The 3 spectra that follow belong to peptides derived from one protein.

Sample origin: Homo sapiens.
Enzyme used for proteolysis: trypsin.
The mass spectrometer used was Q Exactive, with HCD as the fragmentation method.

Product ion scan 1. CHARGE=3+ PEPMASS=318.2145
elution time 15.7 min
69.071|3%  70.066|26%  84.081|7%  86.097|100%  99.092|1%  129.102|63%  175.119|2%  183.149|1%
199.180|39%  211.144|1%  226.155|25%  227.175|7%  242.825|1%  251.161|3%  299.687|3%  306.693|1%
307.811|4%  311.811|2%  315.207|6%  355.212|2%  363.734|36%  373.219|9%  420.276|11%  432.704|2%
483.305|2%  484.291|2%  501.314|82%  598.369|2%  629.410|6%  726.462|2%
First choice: ILPKPTRK
Reliability: confident
Fragment matches: 501.314 (y4), 251.161 (y4(2+)), 629.410 (y5), 315.207 (y5(2+)), 726.462 (y6), 363.734 (y6(2+)), 242.825 (y6(3+)), 420.276 (y7(2+)), 227.175 (b2), 129.102 (y1-H2O), 483.305 (y4-H2O), 484.291 (y4-NH3), 306.693 (y5-NH3(2+)), 199.180 (a2), 183.149 (int. LP-CO), 211.144 (int. LP), 226.155 (int. PK), 70.066 (imm P), 84.081 (imm K-NH3), 86.097 (imm L/I)

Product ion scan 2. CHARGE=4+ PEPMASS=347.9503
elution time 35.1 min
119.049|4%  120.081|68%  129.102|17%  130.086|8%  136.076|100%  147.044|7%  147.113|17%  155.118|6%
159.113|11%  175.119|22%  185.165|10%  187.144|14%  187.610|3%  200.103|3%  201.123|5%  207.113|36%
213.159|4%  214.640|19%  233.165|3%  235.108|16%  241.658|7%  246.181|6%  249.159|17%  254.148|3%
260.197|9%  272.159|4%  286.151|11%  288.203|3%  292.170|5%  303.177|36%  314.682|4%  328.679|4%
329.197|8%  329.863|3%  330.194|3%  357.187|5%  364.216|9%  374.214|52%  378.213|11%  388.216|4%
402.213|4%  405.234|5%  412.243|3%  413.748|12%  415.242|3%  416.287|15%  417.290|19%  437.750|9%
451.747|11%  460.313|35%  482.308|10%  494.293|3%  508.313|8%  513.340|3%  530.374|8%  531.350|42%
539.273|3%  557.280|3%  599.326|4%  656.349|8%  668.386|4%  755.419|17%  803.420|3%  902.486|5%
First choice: FSGKHVVFIAQR
Reliability: confident
Fragment matches: 175.119 (y1), 303.177 (y2), 374.214 (y3), 187.610 (y3(2+)), 235.108 (b2), 557.280 (b5), 656.349 (b6), 328.679 (b6(2+)), 755.419 (b7), 378.213 (b7(2+)), 902.486 (b8), 451.747 (b8(2+)), 286.151 (y2-NH3), 357.187 (y3-NH3), 402.213 (b4-H2O), 539.273 (b5-H2O), 599.326 (b11-NH3(2+)), 207.113 (a2), 120.081 (imm F)

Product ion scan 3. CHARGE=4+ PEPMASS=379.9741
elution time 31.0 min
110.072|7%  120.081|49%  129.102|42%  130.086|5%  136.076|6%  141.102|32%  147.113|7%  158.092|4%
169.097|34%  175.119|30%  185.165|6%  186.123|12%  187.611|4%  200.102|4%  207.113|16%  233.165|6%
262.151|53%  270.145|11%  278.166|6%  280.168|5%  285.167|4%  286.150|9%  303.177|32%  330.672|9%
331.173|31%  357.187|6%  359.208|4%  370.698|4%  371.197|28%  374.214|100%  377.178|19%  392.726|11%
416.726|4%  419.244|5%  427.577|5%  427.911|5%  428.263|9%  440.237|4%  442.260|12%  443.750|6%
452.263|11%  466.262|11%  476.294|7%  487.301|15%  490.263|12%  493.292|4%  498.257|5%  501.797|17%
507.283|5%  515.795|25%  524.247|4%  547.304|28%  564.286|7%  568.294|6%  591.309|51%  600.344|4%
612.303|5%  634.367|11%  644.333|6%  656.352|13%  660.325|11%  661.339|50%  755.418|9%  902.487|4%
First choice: KFSGKHVVFIAQR
Reliability: confident
Fragment matches: 175.119 (y1), 303.177 (y2), 374.214 (y3), 187.611 (y3(2+)), 487.301 (y4), 634.367 (y5), 392.726 (b7(2+)), 262.151 (b7(3+)), 442.260 (b8(2+)), 515.795 (b9(2+)), 158.092 (y1-NH3), 285.167 (y2-H2O), 286.150 (y2-NH3), 357.187 (y3-NH3), 507.283 (b9-NH3(2+)), 110.072 (imm H), 120.081 (imm F)

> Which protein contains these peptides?
Small ribosomal subunit protein eS7 (RPS7, P62081).

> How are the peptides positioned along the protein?
KFSGKHVVFIAQR (86-98), FSGKHVVFIAQR (87-98), ILPKPTRK (100-107).

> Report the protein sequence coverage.
21 of 194 residues (11%).